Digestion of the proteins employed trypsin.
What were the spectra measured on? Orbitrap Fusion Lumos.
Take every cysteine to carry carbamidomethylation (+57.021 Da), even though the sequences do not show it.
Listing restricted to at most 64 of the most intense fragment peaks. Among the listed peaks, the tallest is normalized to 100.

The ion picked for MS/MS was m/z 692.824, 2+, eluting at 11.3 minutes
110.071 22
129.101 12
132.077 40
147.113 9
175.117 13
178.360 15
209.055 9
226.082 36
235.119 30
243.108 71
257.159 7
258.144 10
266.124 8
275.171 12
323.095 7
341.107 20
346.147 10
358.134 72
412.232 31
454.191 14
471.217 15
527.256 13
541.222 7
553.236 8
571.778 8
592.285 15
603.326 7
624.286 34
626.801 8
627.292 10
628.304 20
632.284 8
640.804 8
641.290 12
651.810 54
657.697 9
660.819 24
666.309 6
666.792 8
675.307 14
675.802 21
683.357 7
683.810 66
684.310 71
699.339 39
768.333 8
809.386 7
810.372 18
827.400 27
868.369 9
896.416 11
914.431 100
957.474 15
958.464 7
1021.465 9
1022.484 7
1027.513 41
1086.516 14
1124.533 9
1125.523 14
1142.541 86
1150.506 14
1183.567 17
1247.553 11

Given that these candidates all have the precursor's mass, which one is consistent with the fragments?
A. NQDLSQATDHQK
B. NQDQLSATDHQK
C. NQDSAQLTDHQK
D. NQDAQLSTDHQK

A, NQDLSQATDHQK. b and y ions that find a matching peak: 14 for A, 11 for B, 10 for C and 10 for D.

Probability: 0.99
Matched peaks:
110.071 imm H
129.101 y1-H2O
147.113 y1
226.082 b2-NH3
243.108 b2
257.159 y2-H2O
258.144 y2-NH3
266.124 internal HQ
275.171 y2
341.107 b3-NH3
358.134 b3
412.232 y3
454.191 b4-NH3
471.217 b4
527.256 y4
541.222 b5-NH3
571.778 y10²⁺
626.801 y11-H2O²⁺
627.292 y11-NH3²⁺
628.304 y5
684.310 prec-NH3²⁺
699.339 y6
809.386 y7-H2O
810.372 y7-NH3
827.400 y7
896.416 y8-H2O
914.431 y8
1027.513 y9
1124.533 y10-H2O
1125.523 y10-NH3
1142.541 y10